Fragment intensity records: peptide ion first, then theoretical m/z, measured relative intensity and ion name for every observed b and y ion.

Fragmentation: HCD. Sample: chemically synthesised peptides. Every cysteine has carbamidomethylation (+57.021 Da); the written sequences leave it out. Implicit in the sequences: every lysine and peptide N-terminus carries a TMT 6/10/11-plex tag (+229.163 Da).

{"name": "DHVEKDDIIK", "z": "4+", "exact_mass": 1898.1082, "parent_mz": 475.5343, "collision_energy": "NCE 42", "ions": [[241.632,280,"b2++"],[291.166,60,"b3++"],[345.197,569,"b1"],[355.687,70,"b4++"],[356.547,50,"b5+++"],[376.276,849,"y1"],[394.889,100,"b6+++"],[433.231,170,"b7+++"],[473.294,50,"y8+++"],[482.256,999,"b2"],[489.360,539,"y2"],[534.316,30,"b5++"],[581.324,90,"b3"],[591.830,80,"b6++"],[595.381,50,"y6++"],[602.444,100,"y3"],[649.343,440,"b7++"],[659.903,60,"y7++"],[709.437,20,"y8++"],[710.367,40,"b4"],[717.471,30,"y4"],[832.498,30,"y5"]]}

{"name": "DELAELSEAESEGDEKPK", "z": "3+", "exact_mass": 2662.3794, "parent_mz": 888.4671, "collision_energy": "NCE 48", "ions": [[345.197,709,"b1"],[376.276,240,"y1"],[415.797,30,"y3++"],[473.328,849,"y2"],[474.240,999,"b2"],[480.318,70,"y4++"],[566.342,20,"y6++"],[587.324,609,"b3"],[658.361,559,"b4"],[787.404,609,"b5"],[830.586,30,"y3"],[882.457,10,"y12++"],[900.488,110,"b6"],[987.520,50,"b7"],[1116.562,40,"b8"],[1131.677,20,"y6"],[1187.599,20,"b9"]]}

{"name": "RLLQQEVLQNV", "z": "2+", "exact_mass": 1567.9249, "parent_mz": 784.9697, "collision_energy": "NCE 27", "ions": [[118.086,20,"y1"],[232.129,150,"y2"],[360.188,130,"y3"],[386.271,30,"b1"],[434.782,10,"b5++"],[473.272,70,"y4"],[499.303,80,"b6++"],[548.837,240,"b7++"],[572.340,20,"y5"],[605.379,330,"b8++"],[612.439,50,"b3"],[669.409,999,"b9++"],[726.430,829,"b10++"],[740.498,60,"b4"],[868.557,30,"b5"],[997.599,70,"b6"],[1096.668,150,"b7"],[1209.752,210,"b8"],[1337.810,100,"b9"]]}

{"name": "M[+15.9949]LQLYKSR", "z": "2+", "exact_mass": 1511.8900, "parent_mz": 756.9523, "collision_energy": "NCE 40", "ions": [[175.119,766,"y1"],[262.151,200,"y2"],[377.206,283,"b1"],[391.740,33,"y4++"],[448.282,67,"y5++"],[490.290,50,"b2"],[512.311,67,"y6++"],[568.853,183,"y7++"],[618.348,67,"b3"],[619.409,183,"y3"],[731.432,33,"b4"],[782.472,400,"y4"],[895.556,433,"y5"],[1023.615,549,"y6"],[1136.699,999,"y7"],[1251.754,67,"b6"]]}

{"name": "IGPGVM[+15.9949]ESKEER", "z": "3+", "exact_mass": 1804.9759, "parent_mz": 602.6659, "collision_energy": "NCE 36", "ions": [[175.119,714,"y1"],[304.162,999,"y2"],[343.254,545,"b1"],[395.735,91,"y4++"],[400.276,337,"b2"],[433.204,39,"y3"],[439.251,467,"y5++"],[503.772,143,"y6++"],[554.350,493,"b4"],[626.824,13,"y8++"],[653.418,467,"b5"],[687.397,65,"b9++"],[703.861,104,"y10++"],[732.372,337,"y11++"],[751.918,208,"b10++"],[790.462,26,"y4"],[800.454,39,"b6"],[816.439,208,"b11++"],[877.494,78,"y5"],[929.496,52,"b7"],[1006.537,65,"y6"],[1153.572,13,"y7"],[1309.662,13,"y9"]]}